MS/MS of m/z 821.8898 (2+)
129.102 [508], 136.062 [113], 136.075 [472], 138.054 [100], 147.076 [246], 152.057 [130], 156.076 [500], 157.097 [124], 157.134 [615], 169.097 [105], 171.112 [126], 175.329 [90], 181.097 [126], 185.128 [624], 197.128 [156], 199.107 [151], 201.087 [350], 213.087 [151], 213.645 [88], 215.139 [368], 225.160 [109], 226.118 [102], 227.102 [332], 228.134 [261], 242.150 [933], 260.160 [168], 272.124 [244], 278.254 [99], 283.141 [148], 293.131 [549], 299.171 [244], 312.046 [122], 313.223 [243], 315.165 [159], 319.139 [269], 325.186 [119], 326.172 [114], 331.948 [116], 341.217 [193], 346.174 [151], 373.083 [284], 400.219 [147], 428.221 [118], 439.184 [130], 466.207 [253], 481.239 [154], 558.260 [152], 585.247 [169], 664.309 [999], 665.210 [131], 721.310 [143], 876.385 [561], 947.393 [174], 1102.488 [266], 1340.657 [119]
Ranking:
  AIGVAEPEPDPTFYH - 0.99
Modifications: none
Calculated mass: 1641.7675 Da
Mass error: -1.5 ppm
Cleavages seen: 9 of 14
Observed mass: 1641.765 Da
Cleavage: one end was not made by the enzyme
Peak assignments:
- 129.102: int(GV-28)
- 136.075: immonium Y
- 156.076: y1
- 157.097: int(GV)
- 157.134: a2
- 171.112: int(IG)
- 181.097: int(PT-18)
- 185.128: b2
- 199.107: int(PT)
- 201.087: int(AE)
- 213.087: int(PD)
- 227.102: int(EP)
- 228.134: int(GVA)
- 242.150: b3
- 313.223: a4
- 319.139: y2
- 341.217: b4
- 346.174: int(PTF)
- 439.184: int(PEPD)
- 466.207: y3
- 664.309: y5
- 876.385: y7
- 1102.488: y9

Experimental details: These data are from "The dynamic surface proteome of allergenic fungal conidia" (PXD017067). Recorded for this sample: strain: CEA10; material: resting conidia. Digestion protease: trypsin. Instrument of acquisition: Q Exactive.